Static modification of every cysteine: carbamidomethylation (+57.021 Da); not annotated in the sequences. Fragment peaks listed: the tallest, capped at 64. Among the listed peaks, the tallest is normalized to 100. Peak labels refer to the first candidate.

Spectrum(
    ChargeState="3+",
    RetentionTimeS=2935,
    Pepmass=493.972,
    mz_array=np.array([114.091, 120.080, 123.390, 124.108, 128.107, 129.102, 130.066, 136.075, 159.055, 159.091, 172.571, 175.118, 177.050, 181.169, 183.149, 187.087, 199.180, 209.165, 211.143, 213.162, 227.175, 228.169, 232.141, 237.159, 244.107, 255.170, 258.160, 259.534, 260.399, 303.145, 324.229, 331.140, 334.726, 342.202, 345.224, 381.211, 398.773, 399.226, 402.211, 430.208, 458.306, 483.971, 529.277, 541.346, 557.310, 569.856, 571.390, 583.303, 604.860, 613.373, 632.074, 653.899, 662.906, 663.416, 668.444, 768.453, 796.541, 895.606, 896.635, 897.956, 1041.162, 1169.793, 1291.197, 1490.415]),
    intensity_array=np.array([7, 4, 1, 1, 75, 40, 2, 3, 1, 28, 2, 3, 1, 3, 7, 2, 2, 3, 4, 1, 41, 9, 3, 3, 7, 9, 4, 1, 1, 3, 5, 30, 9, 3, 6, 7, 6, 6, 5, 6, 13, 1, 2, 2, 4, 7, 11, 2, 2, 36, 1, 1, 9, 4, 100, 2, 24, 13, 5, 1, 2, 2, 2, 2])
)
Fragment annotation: y1+ at 175.12, y2+ at 232.14, y3+ at 345.22, y4+ at 458.31, y5+ at 571.39, y6+ at 668.44, y6++ at 334.73, y7+ at 796.54, y7++ at 398.77, y8+ at 895.61, y9++ at 541.35, y10++ at 569.86, y11++ at 613.37, y12++ at 662.91, b2+ at 255.17, b3+ at 342.20, b4+ at 399.23, y11-NH3++ at 604.86, y12-H2O++ at 653.90, b2-H2O+ at 237.16, b4-H2O+ at 381.21, a1+ at 128.11, a2+ at 227.18, int. PI-CO at 183.15, int. PI at 211.14, int. VK at 228.17, int. GW at 244.11, int. PII at 324.23, int. SGW at 331.14, int. VSGW at 430.21, Imm-W at 159.09
Putative peptide: (+42.01)-LVSGWVKPIIIGR
Confidence in the match: near certain, 99%
Modified residues: acetylation on the N-terminus; Monoisotopic mass: 1478.8973 Da; Bonds covered: 12 of 12; From protein: Isocitrate dehydrogenase [NADP] cytoplasmic (IDH1, O75874); Residues: 120-132; Order taken from the database: none

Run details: Species of origin: Homo sapiens. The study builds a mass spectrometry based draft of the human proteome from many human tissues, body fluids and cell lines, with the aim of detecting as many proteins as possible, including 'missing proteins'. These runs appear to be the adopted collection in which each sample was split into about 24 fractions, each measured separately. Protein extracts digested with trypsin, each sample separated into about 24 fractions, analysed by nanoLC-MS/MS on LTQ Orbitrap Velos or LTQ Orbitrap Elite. The protein sample was treated with trypsin for digestion. How were the ions fragmented? By HCD.